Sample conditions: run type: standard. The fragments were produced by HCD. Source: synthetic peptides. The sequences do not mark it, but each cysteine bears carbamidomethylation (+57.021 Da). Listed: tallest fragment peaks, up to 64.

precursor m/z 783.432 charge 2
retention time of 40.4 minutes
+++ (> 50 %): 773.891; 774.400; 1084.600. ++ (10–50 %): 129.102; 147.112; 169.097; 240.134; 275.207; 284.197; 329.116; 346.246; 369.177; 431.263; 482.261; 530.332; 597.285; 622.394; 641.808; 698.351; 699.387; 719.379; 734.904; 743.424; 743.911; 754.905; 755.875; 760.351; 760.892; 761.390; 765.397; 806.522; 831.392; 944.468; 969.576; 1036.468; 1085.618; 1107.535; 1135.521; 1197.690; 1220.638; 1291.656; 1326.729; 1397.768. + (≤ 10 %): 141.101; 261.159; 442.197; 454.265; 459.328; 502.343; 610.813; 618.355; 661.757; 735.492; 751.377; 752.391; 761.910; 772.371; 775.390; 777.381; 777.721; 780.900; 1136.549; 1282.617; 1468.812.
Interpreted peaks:
147.11  y1
275.21  y2
346.25  y3
459.33  y4
622.39  y5
806.52  y7
969.58  y8
1084.60  y9
1197.69  y10
1326.73  y11
1397.77  y12
699.39  y12 2+
1468.81  y13
734.90  y13 2+
169.10  b2
240.13  b3
369.18  b4
482.26  b5
597.29  b6
760.35  b7
831.39  b8
944.47  b9
1107.54  b10
1291.66  b12
129.10  y1-H2O
141.10  a2
454.27  a5
Candidates, best first: {"PAAELDYAIYLAKK": "almost certain"}
Mods: none | Molecular formula: C74H116N16O21 | Bonds covered: 13 of 13 | Neutral mass: 1564.849 Da